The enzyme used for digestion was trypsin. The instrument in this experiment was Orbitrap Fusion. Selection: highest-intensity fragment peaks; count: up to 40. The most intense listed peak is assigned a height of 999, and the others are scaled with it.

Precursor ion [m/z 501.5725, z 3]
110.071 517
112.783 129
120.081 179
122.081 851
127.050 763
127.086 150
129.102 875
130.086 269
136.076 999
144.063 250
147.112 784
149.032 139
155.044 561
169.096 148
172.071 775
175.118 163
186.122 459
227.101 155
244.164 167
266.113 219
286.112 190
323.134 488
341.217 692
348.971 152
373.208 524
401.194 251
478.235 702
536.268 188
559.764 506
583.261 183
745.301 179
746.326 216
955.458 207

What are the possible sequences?
GNNVYGPHQYPEK, confident, 99%

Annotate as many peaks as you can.
Imm-H = 110.071 | y1-18 = 129.102 | y1-17 = 130.086 | Imm-Y = 136.076 | y1 = 147.112 | b2-17 = 155.044 | b2 = 172.071 | internal-PE = 227.101 | b3 = 286.112 | y3 = 373.208 | y6^2 = 401.194 | y8^2 = 478.235 | y4 = 536.268 | y9^2 = 559.764 | y8 = 955.458